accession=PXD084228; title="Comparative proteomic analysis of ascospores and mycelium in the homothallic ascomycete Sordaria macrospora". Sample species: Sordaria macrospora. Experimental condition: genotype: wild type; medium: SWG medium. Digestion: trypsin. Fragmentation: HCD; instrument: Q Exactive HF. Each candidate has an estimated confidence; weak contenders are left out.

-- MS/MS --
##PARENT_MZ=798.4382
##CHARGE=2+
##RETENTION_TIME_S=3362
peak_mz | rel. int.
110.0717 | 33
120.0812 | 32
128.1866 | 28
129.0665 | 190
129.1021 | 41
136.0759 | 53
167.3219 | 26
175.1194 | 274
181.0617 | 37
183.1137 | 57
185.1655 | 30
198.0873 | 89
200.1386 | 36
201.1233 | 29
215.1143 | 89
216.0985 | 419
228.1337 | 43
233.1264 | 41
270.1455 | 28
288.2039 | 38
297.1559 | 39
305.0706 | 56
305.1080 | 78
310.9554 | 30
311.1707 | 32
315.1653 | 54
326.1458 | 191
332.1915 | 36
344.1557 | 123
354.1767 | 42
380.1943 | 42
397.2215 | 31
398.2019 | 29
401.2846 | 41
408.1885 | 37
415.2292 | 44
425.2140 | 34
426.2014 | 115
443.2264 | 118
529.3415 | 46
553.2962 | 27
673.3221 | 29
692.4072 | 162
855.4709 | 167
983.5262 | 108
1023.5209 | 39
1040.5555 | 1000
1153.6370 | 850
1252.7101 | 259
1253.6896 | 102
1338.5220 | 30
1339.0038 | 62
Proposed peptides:
- GASQVIGQYYQLIR	near certain
Mods: none
Molecular formula: C72H114N20O21
Theoretical neutral mass: 1594.8467 Da
Error: +9.5 ppm
Explained intensity: 80%
Cleavages seen: 12 of 13
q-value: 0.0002
Source protein: Glutamate decarboxylase (SMACR_12755, A0A8S8ZNC3)
Location: 345-358
Organism: Sordaria macrospora
Precursor neutral mass: 1594.862 Da
Ions assigned:
| m/z | ion |
|---|---|
| 175.1194 | y1 +R |
| 288.2039 | y2 +I |
| 401.2846 | y3 +L |
| 529.3415 | y4 +Q |
| 692.4072 | y5 +Y |
| 855.4709 | y6 +Y |
| 983.5262 | y7 +Q |
| 1040.5555 | y8 +G |
| 1153.6370 | y9 +I |
| 1252.7101 | y10 +V |
| 129.0665 | b2 +GA |
| 216.0985 | b3 +S |
| 344.1557 | b4 +Q |
| 443.2264 | b5 +V |
| 1023.5209 | y8-NH3 |
| 198.0873 | b3-H2O |
| 326.1458 | b4-H2O |
| 425.2140 | b5-H2O |
| 426.2014 | b5-NH3 |
| 415.2292 | a5 |
| 200.1386 | internal QV-CO |
| 228.1337 | internal QV |
| 297.1559 | internal SQV-H2O |
| 315.1653 | internal SQV |
| 136.0759 | Y immonium |